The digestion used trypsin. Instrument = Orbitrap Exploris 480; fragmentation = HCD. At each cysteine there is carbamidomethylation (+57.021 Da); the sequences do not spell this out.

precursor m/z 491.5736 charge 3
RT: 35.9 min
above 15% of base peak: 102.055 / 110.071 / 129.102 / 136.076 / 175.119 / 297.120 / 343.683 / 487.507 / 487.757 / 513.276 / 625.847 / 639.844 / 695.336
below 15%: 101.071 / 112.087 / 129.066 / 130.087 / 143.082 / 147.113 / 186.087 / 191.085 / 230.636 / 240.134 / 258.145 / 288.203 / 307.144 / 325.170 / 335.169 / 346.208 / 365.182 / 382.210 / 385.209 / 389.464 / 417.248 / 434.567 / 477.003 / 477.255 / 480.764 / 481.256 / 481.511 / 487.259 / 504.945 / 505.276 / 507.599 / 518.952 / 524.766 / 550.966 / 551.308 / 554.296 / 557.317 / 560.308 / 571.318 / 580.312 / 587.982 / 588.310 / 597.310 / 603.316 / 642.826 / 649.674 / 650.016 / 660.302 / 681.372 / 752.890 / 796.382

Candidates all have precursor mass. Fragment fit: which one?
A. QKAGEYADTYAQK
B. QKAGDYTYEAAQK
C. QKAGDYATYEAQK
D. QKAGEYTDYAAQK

Final answer: D, QKAGEYTDYAAQK.

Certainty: 99%
Ions assigned: {"y1 +K": 147.113, "y3 +AQ": 346.208, "y4 +A": 417.248, "y5 +Y": 580.312, "y6 +D": 695.336, "y7 +T": 796.382, "y1-H2O": 129.102, "y1-NH3": 130.087, "y2-NH3": 258.145, "b2-NH3": 240.134, "b6-NH3": 660.302, "a1": 101.071, "Imm-E": 102.055, "Imm-Y": 136.076}